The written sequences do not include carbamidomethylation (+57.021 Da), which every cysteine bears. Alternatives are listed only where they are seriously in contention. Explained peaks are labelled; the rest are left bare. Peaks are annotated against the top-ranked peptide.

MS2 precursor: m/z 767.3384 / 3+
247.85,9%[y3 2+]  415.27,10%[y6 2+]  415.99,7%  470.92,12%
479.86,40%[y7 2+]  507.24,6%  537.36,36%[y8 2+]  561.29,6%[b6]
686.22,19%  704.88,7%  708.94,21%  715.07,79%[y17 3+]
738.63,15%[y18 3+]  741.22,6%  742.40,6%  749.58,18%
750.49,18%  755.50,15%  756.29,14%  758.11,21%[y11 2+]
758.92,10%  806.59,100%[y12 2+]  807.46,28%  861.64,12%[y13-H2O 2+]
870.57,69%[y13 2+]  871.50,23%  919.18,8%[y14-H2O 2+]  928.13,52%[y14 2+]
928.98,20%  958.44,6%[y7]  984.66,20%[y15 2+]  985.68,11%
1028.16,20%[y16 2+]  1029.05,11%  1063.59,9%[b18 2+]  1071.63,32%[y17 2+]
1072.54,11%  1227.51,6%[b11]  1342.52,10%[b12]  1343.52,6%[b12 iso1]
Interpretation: SASSLDKPYYDDEGYDRYR - high, 99%
Monoisotopic mass: 2299.0029 Da
Mass error: -4.1 ppm
Explained intensity: 68%
Backbone bonds with an ion: 13 of 18
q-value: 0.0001

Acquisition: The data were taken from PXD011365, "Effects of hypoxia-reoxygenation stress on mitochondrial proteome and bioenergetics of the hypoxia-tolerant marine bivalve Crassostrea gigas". Organism of origin: Magallana gigas. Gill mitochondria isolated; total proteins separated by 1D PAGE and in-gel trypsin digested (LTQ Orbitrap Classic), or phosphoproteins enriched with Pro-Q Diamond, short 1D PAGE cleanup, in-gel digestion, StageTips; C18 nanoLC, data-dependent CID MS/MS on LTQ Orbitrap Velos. Recorded for this sample: material: gill mitochondria; extract: phosphoprotein-enriched mitochondrial proteins. The proteins underwent trypsin digestion. Low-resolution MS/MS; allow 0.5 m/z on fragment masses.